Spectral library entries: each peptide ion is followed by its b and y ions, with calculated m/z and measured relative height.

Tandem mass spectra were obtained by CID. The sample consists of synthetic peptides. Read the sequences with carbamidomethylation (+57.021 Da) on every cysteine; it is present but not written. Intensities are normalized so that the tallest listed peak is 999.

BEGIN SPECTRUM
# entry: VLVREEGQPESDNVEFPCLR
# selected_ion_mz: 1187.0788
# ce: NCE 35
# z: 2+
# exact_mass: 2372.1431
# ProductMz	intensity	assignment
1034.5088	999	y8
1339.6488	899	b12
692.3549	420	y5
1681.8027	290	b15
1137.5898	270	b10
1462.6631	260	y12
1647.7432	260	y14
726.4145	220	b6
1236.5677	210	y10
911.4945	160	b8
545.2864	100	y4
1828.8712	100	b16
727.3495	80	b13++
821.3975	70	y6
597.3719	60	b5
920.4658	50	y7
569.2986	40	b10++
783.4359	40	b7
1149.5358	40	y9
1552.7601	40	b14
468.3293	30	b4
1043.4810	30	b18++
1224.6219	30	b11
1365.6104	30	y11
1453.6918	30	b13
1776.7858	30	y15
1905.8284	30	y16
795.8645	20	y13++
1008.5472	20	b9
1031.4684	20	y17++
731.8352	10	y12++
776.8837	10	b14++
END SPECTRUM

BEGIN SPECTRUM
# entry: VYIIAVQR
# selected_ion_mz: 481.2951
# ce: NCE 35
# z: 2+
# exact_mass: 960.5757
# ProductMz	intensity	assignment
699.4512	999	y6
586.3671	719	y5
263.1390	679	b2
473.2831	519	y4
376.2231	440	b3
402.2459	280	y3
560.3442	170	b5
303.1775	100	y2
350.2292	100	y6++
489.3072	100	b4
659.4127	80	b6
787.4713	50	b7
175.1190	40	y1
431.7609	30	y7++
862.5145	30	y7
END SPECTRUM

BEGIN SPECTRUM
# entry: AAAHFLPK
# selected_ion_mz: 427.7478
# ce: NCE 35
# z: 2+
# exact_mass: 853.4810
# ProductMz	intensity	assignment
357.2496	999	y3
611.3300	619	b6
244.1656	380	y2
712.4141	320	y6
321.1921	280	y5++
392.2292	280	y7++
504.3181	230	y4
641.3770	220	y5
498.2459	140	b5
708.3828	120	b7
351.1775	100	b4
143.0815	70	b2
147.1128	50	y1
214.1186	30	b3
354.6950	30	b7++
306.1686	20	b6++
783.4512	20	y7
249.6266	10	b5++
END SPECTRUM

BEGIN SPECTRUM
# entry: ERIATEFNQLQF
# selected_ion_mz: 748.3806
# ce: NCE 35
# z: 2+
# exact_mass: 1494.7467
# ProductMz	intensity	assignment
665.8411	999	b11++
1202.6165	519	b10
601.8118	310	b10++
1089.5323	280	b9
700.3624	240	b6
847.4308	240	b7
545.2698	190	b9++
649.3304	180	y5
571.3198	160	b5
294.1448	150	y2
470.2722	130	b4
961.4738	120	b8
796.3988	110	y6
407.2289	80	y3
1026.4891	80	y8
535.2875	60	y4
925.4414	60	y7
286.1510	50	b2
683.8593	50	y11++
1210.6102	50	y10
399.2350	40	b3
481.2405	30	b8++
1097.5262	30	y9
424.2191	10	b7++
1330.6750	10	b11
END SPECTRUM

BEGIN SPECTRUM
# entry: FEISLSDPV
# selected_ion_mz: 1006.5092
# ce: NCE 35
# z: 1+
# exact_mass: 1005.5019
# ProductMz	intensity	assignment
792.3774	999	b7
590.3184	170	b5
889.4302	160	b8
617.3141	80	y6
730.3981	60	y7
390.2024	50	b3
477.2344	50	b4
677.3505	50	b6
330.1660	20	y3
530.2820	20	y5
END SPECTRUM

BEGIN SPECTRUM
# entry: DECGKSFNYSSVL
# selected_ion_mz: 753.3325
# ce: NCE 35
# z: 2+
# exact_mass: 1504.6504
# ProductMz	intensity	assignment
687.7852	999	b12++
1101.4305	527	b9
590.2239	319	b5
638.2510	264	b11++
1275.4946	236	b11
405.1075	180	b3
631.2977	180	y11++
824.3243	180	b7
938.3672	180	b8
1188.4626	180	b10
551.2189	139	b9++
568.2977	111	y5
594.7349	111	b10++
682.3406	111	y6
677.2559	83	b6
695.8190	83	y12++
916.4411	83	y8
231.1703	55	y2
462.1289	42	b4
829.4091	42	y7
318.2024	28	y3
1044.5360	28	y9
1261.5881	28	y11
245.0768	14	b2
1374.5631	14	b12
END SPECTRUM

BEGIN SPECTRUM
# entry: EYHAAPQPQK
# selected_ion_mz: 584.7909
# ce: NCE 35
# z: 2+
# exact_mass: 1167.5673
# ProductMz	intensity	assignment
438.7379	999	y8++
597.3355	589	y5
739.4097	509	y7
668.3726	470	y6
372.2242	350	y3
572.2463	330	b5
520.2696	280	y9++
430.1721	260	b3
501.2092	200	b4
797.3577	200	b7
669.2991	170	b6
1022.4690	60	b9
876.4686	50	y8
275.1714	20	y2
511.7382	20	b9++
500.2827	10	y4
END SPECTRUM

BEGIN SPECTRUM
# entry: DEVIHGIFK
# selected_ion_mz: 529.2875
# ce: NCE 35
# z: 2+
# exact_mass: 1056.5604
# ProductMz	intensity	assignment
714.4297	999	y6
601.3456	879	y5
407.2653	779	y3
245.0768	729	b2
344.1452	539	b3
464.2867	490	y4
813.4981	440	y7
471.7740	370	y8++
911.4622	240	b8
594.2882	230	b5
764.3937	230	b7
294.1812	190	y2
457.2293	110	b4
301.1765	60	y5++
357.7185	60	y6++
651.3097	50	b6
382.7005	40	b7++
456.2347	40	b8++
297.6477	10	b5++
326.1585	10	b6++
END SPECTRUM

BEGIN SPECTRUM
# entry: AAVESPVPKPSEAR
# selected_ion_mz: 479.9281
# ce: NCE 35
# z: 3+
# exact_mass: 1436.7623
# ProductMz	intensity	assignment
648.3513	999	y12++
598.8171	629	y11++
534.2958	250	y10++
490.7798	70	y9++
683.8699	50	y13++
242.1499	40	b3
392.7192	30	y7++
143.0815	20	b2
246.1561	20	y2
371.1925	20	b4
458.2245	20	b5
462.2307	20	y4
440.2504	10	b9++
596.8140	10	b12++
654.3457	10	b7
END SPECTRUM

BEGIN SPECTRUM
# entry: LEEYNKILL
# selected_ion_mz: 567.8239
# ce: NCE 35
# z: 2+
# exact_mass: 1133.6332
# ProductMz	intensity	assignment
890.4618	999	b7
502.2766	859	b8++
1003.5459	569	b8
892.5139	559	y7
245.1860	350	y2
243.1339	280	b2
445.7346	230	b7++
763.4713	160	y6
777.3777	130	b6
372.1765	90	b3
535.2399	90	b4
649.2828	90	b5
600.4079	80	y5
486.3650	60	y4
389.1925	50	b6++
511.2819	30	y8++
1021.5565	30	y8
243.6861	20	y4++
358.2700	20	y3
END SPECTRUM

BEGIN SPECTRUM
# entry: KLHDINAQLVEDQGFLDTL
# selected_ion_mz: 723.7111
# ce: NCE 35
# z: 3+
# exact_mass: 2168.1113
# ProductMz	intensity	assignment
968.9918	999	b17++
1019.5156	979	b18++
566.8273	929	b10++
911.4783	809	b16++
854.9363	699	b15++
1021.0154	490	y18++
517.2931	370	b9++
631.3486	330	b11++
752.8914	260	b13++
1037.4786	190	y9
781.4021	160	b14++
460.7511	130	b8++
461.2606	130	y4
665.3505	130	y6
608.3290	90	y5
688.8621	90	b12++
233.1496	70	y2
908.4360	70	y8
1136.5470	70	y10
396.7218	60	b7++
348.1765	40	y3
793.4091	40	y7
920.4948	40	b8
1033.5789	40	b9
494.2722	30	b4
607.3562	30	b5
792.4363	30	b7
1249.6311	30	y11
361.2032	20	b6++
379.2452	20	b3
964.4734	20	y17++
1132.6473	20	b10
END SPECTRUM